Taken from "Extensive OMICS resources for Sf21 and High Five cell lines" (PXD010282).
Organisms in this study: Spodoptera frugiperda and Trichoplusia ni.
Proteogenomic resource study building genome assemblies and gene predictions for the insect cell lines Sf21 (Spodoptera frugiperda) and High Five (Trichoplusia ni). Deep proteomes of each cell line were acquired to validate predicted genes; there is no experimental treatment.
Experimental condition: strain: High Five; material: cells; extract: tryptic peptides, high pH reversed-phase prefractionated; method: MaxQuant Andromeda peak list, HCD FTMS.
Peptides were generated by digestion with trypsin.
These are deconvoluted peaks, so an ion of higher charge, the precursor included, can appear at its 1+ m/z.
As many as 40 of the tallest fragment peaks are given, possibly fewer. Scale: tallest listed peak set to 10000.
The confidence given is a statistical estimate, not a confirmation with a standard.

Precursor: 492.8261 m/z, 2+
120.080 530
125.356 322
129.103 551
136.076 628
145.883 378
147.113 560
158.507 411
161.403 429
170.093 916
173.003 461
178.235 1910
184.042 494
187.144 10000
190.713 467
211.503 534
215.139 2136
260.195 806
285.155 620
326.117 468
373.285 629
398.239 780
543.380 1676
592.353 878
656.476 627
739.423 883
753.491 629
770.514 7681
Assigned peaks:
mz,ion
147.113,y1
260.195,y2
373.285,y3
543.380,y5
656.476,y6
770.514,y7
215.139,b2
129.103,y1-H2O
753.491,y7-NH3
187.144,a2
285.155,int. NLG
398.239,int. LNLG
Top hit: TLNLGLILK (0.99)
Mods: none
Theoretical neutral mass: 983.6379 Da
Error: -0.3 ppm
Share of listed intensity explained: 73%
From protein: glutamate synthase (NADH) (LOC113502498, A0A7E5WIC2)
Taxon: Trichoplusia ni
Neutral mass: 983.638 Da
Order taken from the database: T1-L2, G5-L6